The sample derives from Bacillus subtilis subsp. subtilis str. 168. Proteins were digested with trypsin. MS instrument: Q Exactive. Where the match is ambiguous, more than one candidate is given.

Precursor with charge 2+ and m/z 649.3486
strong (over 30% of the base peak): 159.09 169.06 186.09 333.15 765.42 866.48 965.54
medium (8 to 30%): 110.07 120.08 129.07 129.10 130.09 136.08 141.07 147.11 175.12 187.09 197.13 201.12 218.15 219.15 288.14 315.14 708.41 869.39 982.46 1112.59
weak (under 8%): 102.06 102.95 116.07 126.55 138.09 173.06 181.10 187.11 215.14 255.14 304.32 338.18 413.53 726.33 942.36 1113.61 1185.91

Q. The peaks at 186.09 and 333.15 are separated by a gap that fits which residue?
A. Gap 147.06: phenylalanine (F), residue mass 147.07.

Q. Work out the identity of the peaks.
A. {"175.12": "y1+ +R", "338.18": "y2+ +Y", "708.41": "y6+", "765.42": "y7+ +G", "866.48": "y8+ +T", "965.54": "y9+ +V", "1112.59": "y10+ +F", "186.09": "b2+ +GQ", "333.15": "b3+ +F", "169.06": "b2-NH3+", "315.14": "b3-H2O+", "201.12": "internal-VT", "120.08": "Imm-F", "136.08": "Imm-Y"}

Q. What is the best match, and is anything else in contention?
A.
* GQFVTGGSILYR, probability 0.99

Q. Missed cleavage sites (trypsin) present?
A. Count: 0.

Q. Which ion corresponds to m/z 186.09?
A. Peak m/z 186.09 -> b2+: the first 2 residues (GQ), charge 1+.

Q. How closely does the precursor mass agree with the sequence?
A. That is an error of 0.0 ppm, since the calculated m/z is 649.3486.

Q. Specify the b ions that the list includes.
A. b2 and b3.